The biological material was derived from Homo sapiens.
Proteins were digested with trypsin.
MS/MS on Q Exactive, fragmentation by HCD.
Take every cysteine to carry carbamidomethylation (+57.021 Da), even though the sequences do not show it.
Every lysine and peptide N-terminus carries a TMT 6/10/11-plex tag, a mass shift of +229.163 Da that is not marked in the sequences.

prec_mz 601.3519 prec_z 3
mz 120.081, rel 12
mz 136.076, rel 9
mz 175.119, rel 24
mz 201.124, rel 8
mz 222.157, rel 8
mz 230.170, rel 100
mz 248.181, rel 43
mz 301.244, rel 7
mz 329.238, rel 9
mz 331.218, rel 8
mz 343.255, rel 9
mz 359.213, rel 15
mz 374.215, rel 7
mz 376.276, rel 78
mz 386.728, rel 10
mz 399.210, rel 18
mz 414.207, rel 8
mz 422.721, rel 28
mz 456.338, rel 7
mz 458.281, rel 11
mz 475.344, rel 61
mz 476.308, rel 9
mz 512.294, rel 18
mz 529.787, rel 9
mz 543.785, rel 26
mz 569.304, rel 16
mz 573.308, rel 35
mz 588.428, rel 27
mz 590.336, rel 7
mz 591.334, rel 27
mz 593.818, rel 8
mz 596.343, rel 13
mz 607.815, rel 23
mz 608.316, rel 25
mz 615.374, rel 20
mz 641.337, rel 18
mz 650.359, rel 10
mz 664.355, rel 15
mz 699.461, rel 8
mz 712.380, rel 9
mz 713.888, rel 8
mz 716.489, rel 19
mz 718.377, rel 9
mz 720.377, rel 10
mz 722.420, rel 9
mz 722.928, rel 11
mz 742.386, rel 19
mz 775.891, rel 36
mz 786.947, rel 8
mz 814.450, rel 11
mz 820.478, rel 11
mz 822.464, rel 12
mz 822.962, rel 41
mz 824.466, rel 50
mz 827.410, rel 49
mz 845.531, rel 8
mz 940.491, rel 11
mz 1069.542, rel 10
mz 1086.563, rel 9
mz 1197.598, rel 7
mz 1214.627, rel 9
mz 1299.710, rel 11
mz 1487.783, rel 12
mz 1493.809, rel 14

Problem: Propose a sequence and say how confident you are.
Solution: {"EVDRDIEQIVK": "very high"}

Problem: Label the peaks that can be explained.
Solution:
whole tag	230.170
y1+	376.276
y2+	475.344
b5-NH3+	827.410
b3+	573.308
b5++	422.721
y3+	588.428
b7++	543.785
b8++ isotope	608.316
b8++	607.815
y8++	615.374
y4+	716.489
b1+	359.213
b9++	664.355
y10++ isotope	722.928
b2+	458.281
b6-NH3+	940.491
b7-NH3+	1069.542
b8+	1214.627
b7+	1086.563
y10++	722.420
b4-NH3+	712.380
a1+	331.218
y5+	845.531
b5-NH3++	414.207
y4-NH3+	699.461
b10++	713.888
b8-NH3+	1197.598
Further peaks fit a co-eluting peptide: VFDENKEDDLTELSHR, 4+, precursor 602.06. Ions: y1+ 175.119, y3+ 399.210, b2+ 476.308, y4+ 512.294, b3+ 591.334, y5+ 641.337, b4+ 720.377, y6+ 742.386